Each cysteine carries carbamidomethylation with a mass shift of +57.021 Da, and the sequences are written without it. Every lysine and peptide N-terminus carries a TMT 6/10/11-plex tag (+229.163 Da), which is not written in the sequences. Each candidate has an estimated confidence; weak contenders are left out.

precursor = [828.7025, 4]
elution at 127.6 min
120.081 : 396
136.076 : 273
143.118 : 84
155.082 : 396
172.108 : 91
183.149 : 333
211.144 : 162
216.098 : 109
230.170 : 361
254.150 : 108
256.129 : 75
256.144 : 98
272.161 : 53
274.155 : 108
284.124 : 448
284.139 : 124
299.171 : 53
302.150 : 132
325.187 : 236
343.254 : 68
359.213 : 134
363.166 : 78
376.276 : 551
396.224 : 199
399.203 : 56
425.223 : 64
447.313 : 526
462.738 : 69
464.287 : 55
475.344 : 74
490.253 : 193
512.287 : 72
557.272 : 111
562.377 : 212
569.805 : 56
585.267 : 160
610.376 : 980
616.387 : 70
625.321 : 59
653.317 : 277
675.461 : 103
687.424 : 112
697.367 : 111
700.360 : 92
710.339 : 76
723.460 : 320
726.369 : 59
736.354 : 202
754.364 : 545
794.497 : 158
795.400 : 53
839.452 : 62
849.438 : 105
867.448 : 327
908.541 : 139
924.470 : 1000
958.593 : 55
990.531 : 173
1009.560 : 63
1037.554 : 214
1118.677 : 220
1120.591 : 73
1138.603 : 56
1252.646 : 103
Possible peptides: {"EMYTLGITNFPIPGEPGFPLNAIYAK": 0.99}
Modified residues: only the fixed ones
Chemical formula: C151[13C]8H241N31[15N]2O41S
Precursor error: +2.8 ppm
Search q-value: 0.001
Source protein: Actin-related protein 2/3 complex subunit 3 (ARPC3, O15145)
Position in protein: 94-119
Neutral mass: 3310.781 Da
Annotated peaks: 924.470 [b6], 610.376 [y3], 376.276 [y1], 754.364 [b4], 447.313 [y2], 284.124 [internal PGE], 120.081 [imm. F], 155.082 [internal PG], 230.170 [tag ion], 183.149 [internal PI-CO], 867.448 [b5], 723.460 [y4], 653.317 [b3], 136.076 [imm. Y], 325.187 [internal PLN], 1118.677 [y8], 1037.554 [b7], 736.354 [b4-H2O], 396.224 [internal PLNA], 490.253 [b2], 211.144 [internal PI], 585.267 [internal PGEPGF], 794.497 [y5], 908.541 [y6], 359.213 [b1], 302.150 [internal PGF], 216.098 [internal TN], 254.150 [internal TLG-H2O], 849.438 [b5-H2O], 1252.646 [b9], 363.166 [internal TNF], 1120.591 [b8-H2O], 512.287 [internal PGFPL], 1009.560 [a7], 839.452 [a5], 625.321 [a3], 726.369 [a4], 399.203 [internal PGFP], 1138.603 [b8], 299.171 [internal LNA], 272.161 [internal TLG]

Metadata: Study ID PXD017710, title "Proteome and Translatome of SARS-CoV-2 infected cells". Source species: Homo sapiens. Conditions of this sample: run type: fraction series; material: cells; fraction: 7. Proteolysis was carried out with trypsin. Data were collected with HCD fragmentation on Q Exactive HF.